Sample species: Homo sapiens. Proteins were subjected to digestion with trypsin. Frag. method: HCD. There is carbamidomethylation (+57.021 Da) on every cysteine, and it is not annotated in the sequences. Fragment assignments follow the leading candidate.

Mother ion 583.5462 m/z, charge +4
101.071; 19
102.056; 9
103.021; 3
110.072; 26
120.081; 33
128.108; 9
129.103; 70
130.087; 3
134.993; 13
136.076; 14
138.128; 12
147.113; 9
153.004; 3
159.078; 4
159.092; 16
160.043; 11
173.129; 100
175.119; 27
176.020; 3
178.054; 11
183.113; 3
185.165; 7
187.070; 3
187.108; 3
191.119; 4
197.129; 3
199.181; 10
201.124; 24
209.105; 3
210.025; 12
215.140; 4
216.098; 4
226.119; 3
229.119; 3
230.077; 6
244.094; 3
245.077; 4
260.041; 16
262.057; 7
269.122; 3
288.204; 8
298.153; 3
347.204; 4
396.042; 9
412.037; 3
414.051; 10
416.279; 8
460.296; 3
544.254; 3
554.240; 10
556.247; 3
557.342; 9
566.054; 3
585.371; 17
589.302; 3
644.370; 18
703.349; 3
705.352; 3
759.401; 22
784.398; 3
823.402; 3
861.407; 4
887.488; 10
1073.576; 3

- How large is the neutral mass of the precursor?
  It is 2330.156 Da, since (m/z − 1.00728) × 4 gives that value.

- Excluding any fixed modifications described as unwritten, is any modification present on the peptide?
  The answer is no.

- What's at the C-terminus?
  Arginine, symbol R.

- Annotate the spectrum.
  175.119: y1
347.204: y3
557.342: y5
644.370: y6
759.401: y7
887.488: y8
1073.576: y9
823.402: y14^2
201.124: b2
183.113: b2-18
173.129: a2
101.071: Imm-Q
102.056: Imm-E
159.092: Imm-W

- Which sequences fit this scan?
  TVEDLKNNESQWKDSPLATR
ID confidence: high, 99%

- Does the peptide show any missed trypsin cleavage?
  2, located after K6 and K13.

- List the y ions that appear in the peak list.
  y1, y3, y5, y6, y7, y8, y9 and y14.

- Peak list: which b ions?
  b2.